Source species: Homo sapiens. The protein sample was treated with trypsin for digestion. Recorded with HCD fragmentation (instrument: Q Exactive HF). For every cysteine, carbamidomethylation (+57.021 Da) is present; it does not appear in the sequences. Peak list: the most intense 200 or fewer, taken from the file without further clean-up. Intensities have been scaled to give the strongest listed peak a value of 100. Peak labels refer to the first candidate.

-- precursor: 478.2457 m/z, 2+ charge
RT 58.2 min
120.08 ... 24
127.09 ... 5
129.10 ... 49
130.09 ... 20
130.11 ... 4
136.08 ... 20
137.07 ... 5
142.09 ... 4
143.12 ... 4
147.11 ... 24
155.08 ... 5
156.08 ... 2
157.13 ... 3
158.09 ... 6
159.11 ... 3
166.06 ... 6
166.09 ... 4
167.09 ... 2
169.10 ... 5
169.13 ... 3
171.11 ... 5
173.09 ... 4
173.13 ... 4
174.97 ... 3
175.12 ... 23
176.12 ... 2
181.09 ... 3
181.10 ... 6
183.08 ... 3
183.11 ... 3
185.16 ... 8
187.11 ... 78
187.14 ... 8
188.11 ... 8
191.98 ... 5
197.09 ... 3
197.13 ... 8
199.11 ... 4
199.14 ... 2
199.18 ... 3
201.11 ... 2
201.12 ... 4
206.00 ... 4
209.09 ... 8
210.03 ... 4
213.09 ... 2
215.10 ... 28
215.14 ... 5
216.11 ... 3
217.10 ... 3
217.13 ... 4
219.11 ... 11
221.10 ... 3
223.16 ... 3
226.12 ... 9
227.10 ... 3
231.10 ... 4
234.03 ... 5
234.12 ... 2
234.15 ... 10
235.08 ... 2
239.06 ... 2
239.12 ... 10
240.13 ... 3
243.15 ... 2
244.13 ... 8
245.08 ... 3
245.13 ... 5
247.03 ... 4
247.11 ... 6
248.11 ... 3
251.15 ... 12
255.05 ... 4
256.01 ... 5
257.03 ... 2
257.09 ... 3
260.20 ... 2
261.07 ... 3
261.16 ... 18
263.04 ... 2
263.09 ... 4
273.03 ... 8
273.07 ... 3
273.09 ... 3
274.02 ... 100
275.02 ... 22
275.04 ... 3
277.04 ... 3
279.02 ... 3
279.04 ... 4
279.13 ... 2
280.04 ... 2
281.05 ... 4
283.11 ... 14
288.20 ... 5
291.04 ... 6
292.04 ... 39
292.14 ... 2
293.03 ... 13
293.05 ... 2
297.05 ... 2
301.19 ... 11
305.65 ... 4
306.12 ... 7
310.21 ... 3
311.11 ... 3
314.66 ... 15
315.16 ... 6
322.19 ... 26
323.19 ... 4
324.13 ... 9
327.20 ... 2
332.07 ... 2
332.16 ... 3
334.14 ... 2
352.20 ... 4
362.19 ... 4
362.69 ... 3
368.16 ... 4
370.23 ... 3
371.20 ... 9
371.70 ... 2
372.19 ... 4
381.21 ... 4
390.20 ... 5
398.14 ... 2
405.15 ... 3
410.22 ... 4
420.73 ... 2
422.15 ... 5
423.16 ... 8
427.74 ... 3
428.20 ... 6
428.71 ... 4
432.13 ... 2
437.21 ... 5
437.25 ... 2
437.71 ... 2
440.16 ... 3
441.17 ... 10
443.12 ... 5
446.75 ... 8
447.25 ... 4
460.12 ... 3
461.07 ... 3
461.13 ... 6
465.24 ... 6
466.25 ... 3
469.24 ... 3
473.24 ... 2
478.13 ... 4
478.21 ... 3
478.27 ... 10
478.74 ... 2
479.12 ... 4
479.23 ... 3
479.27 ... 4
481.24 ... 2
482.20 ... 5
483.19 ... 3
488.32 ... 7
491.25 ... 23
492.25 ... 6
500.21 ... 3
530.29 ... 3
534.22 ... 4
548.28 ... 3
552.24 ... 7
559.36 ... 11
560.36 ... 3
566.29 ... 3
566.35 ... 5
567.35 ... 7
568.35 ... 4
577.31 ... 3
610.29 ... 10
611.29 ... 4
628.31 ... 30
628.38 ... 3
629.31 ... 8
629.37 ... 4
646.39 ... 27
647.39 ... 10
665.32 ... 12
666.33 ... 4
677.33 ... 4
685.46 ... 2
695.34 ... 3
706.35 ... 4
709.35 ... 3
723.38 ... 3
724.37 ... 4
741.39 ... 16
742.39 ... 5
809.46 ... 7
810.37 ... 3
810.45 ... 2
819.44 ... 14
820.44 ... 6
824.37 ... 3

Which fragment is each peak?
147.11 y1 +K; 261.16 y2 +N; 390.20 y3 +E; 491.25 y4 +T; 628.31 y5 +H; 314.66 y5(2+); 741.39 y6 +I; 371.20 y6(2+); 420.73 y7(2+) +V; 215.10 b2 +DV; 465.24 b4 +IH; 566.29 b5 +T; 695.34 b6 +E; 129.10 y1-H2O; 130.09 y1-NH3; 243.15 y2-H2O; 244.13 y2-NH3; 372.19 y3-H2O; 473.24 y4-H2O; 610.29 y5-H2O; 305.65 y5-H2O(2+); 723.38 y6-H2O; 362.19 y6-H2O(2+); 197.09 b2-H2O; 548.28 b5-H2O; 677.33 b6-H2O; 187.11 a2; 437.25 a4; 469.24 precursor-H2O(2+); 352.20 internal IHT; 368.16 internal HTE; 481.24 internal IHTE; 482.20 internal HTEN; 130.11 y1-H2O M+1; 188.11 a2 M+1; 216.11 b2 M+1; 315.16 y5(2+) M+1; 362.69 y6-H2O(2+) M+1; 371.70 y6(2+) M+1; 466.25 b4 M+1; 492.25 y4 M+1; 629.31 y5 M+1; 742.39 y6 M+1

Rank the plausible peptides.
DVIHTENK (prob. 0.99)